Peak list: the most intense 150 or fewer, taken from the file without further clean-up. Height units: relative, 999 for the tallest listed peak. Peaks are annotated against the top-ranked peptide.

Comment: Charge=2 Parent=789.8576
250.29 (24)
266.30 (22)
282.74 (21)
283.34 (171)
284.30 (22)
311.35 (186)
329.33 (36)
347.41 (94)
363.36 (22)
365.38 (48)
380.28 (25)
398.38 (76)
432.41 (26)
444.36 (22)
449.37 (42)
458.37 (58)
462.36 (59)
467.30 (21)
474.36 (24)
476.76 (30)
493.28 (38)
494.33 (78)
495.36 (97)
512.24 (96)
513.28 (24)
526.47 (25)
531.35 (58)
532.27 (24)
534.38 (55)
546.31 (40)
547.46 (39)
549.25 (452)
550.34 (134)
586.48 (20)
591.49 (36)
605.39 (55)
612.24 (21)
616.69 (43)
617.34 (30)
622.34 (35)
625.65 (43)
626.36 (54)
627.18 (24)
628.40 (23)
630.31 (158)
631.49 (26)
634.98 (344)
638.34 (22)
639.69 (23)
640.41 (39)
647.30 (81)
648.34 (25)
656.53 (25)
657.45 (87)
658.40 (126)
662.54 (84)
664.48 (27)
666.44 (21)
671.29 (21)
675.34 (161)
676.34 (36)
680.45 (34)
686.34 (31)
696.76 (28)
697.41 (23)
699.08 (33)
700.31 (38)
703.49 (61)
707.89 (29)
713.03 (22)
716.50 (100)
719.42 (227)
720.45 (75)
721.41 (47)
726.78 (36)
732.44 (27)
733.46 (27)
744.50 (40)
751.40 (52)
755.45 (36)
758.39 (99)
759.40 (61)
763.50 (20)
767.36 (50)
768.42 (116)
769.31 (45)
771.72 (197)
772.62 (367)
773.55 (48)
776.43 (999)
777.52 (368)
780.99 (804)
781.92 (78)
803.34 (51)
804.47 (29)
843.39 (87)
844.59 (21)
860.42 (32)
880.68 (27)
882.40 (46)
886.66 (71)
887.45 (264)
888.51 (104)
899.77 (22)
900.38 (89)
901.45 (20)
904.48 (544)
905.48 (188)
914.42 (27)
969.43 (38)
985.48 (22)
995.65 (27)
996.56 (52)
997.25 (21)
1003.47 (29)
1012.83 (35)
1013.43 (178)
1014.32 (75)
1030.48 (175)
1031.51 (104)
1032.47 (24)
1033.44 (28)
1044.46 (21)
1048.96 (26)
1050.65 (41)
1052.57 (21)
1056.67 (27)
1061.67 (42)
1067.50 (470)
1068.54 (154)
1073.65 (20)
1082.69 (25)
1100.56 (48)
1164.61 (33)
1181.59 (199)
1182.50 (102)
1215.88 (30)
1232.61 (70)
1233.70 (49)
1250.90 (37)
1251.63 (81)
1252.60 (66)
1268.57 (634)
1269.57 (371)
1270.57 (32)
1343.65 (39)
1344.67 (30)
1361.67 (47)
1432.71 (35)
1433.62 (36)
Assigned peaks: 311.35 b2; 347.41 y3; 494.33 b4-H2O; 495.36 b4-NH3; 512.24 b4; 513.28 b4 13C; 549.25 y5; 550.34 y5 13C; 634.98 y12^2+; 647.30 a5; 657.45 b5-H2O; 658.40 b5-NH3; 662.54 y6; 675.34 b5; 676.34 b5 13C; 716.50 y13^2+; 719.42 y7; 720.45 y7 13C; 758.39 y8-H2O; 776.43 y8; 777.52 y8 13C; 780.99 precursor-H2O^2+; 803.34 b6; 804.47 b6 13C; 843.39 b7-NH3; 860.42 b7; 887.45 y9-NH3; 888.51 y9-NH3 13C; 900.38 b8-NH3; 901.45 b8-NH3 13C; 904.48 y9; 905.48 y9 13C; 1013.43 b9-NH3; 1014.32 b9-NH3 13C; 1030.48 b9; 1031.51 b9 13C; 1067.50 y10; 1068.54 y10 13C; 1100.56 b10-NH3; 1181.59 y11; 1182.50 y11 13C; 1232.61 b11; 1233.70 b11 13C; 1251.63 y12-NH3; 1252.60 y12-NH3 13C; 1268.57 y12; 1269.57 y12 13C; 1343.65 b12-H2O; 1361.67 b12; 1432.71 b13; 1433.62 b13 13C
Putative peptide: FYSNYQGGISDEAK
Confidence: almost certain
Modified residues: none
Chemical formula: C70H99N17O25
Calculated monoisotopic mass: 1577.6998 Da
Mass error: +0.5 ppm
Neutral mass: 1577.701 Da

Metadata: The study covers Bathymodiolus thermophilus and Bathymodiolus azoricus. Experimental condition: material: gill tissue. The digesting enzyme was trypsin. MS2 resolution: low (0.5 m/z tolerance).